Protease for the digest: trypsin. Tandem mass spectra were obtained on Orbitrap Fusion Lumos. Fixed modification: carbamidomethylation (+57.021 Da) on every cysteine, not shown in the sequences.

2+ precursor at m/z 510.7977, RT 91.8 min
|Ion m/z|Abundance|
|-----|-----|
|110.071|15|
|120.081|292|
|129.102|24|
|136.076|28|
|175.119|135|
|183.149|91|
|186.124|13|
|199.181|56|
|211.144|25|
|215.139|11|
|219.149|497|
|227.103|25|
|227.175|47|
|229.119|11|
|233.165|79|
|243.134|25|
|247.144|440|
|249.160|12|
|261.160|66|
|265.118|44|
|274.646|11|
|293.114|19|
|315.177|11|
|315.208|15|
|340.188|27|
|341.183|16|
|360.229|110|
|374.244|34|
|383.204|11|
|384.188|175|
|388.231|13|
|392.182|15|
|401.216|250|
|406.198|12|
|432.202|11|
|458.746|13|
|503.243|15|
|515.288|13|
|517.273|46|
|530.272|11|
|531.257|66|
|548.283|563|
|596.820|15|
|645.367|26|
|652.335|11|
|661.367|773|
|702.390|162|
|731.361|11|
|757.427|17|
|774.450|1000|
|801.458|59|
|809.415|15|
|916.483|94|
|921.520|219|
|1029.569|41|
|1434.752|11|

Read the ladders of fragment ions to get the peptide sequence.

The 2+ precursor ion, m/z 510.7977, has neutral mass 1019.581 Da.

y series | from C-terminus | start H2O + H+ (19.018):
y1 175.119: +156.101 = R
y3 401.216: +226.097 = tentatively E + P, order unknown
y4 548.283: +147.067 = F
y5 661.367: +113.084 = L/I
y6 774.450: +113.083 = L/I
y7 921.520: +147.070 = F
Difference between MH+ and the last y ion: 99.07 = V

Here is the b series, read from the N-terminus and starting from a proton (1.007):
b2 247.144: +246.137 = tentatively F + V, order unknown
b3 360.229: +113.085 = L/I

These steps get as far as VFLLF[gap 226.097]R, leaving the gaps open. I and L are not distinguished.

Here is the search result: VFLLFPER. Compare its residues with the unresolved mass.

PE weighs 226.095, for the gap of 226.097.
Total: 1019.580 Da calculated, 1019.581 Da from the precursor.

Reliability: 99%
Interpreted peaks:
* 120.081 = imm(F)
* 175.119 = y(1)
* 199.181 = internal LL-CO
* 219.149 = a(2)
* 227.103 = internal PE
* 227.175 = internal LL
* 233.165 = internal FL-CO
* 247.144 = b(2)
* 261.160 = internal FL
* 274.646 = y(4)^2
* 360.229 = b(3)
* 374.244 = internal FLL
* 383.204 = y(3)-H2O
* 384.188 = y(3)-NH3
* 401.216 = y(3)
* 530.272 = y(4)-H2O
* 531.257 = y(4)-NH3
* 548.283 = y(4)
* 661.367 = y(5)
* 757.427 = y(6)-NH3
* 774.450 = y(6)
* 921.520 = y(7)